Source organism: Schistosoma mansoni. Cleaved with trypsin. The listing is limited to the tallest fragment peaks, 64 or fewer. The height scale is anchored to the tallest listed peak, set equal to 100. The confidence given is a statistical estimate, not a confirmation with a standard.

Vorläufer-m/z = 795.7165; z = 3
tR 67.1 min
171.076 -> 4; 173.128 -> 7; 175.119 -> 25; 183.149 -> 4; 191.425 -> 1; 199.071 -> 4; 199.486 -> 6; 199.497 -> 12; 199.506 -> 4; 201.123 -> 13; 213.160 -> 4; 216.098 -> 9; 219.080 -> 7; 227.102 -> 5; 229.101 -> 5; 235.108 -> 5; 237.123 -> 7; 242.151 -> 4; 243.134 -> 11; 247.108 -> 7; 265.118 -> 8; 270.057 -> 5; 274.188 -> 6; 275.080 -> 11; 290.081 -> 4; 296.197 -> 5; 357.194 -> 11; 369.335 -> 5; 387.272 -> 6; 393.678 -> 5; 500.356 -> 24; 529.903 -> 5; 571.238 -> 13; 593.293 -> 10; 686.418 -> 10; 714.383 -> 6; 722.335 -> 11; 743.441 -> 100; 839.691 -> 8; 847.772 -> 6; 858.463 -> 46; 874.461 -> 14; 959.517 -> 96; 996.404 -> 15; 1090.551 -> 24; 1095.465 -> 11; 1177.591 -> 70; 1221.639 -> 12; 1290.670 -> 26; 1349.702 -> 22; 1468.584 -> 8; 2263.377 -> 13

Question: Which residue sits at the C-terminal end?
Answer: Arginine, R.

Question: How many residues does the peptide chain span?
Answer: It contains 20 residues.

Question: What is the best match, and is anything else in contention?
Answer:
#1 YTSQIEC[+57.0215]NVISMTDGE[+57.0215]ILVR (confidence 0.90)

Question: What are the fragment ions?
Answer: y6+ (743.44); y8+ (959.52); y10+ (1177.59); y7+ (858.46); y11+ (1290.67); y1+ (175.12); y9+ (1090.55); y4+ (500.36); b8+ (996.40); int(IS) (201.12); int(IE) (243.13); b9+ (1095.47); b6+ (722.34); int(C[+57.0215]N) (275.08); y5+ (686.42); b5+ (593.29); int(SQ) (216.10); b2+ (265.12); a2+ (237.12); int(SM) (219.08); int(IS-CO) (173.13); b2-H2O+ (247.11); y2+ (274.19); y3+ (387.27); int(QI) (242.15); int(EC[+57.0215]) (290.08); int(VI) (213.16)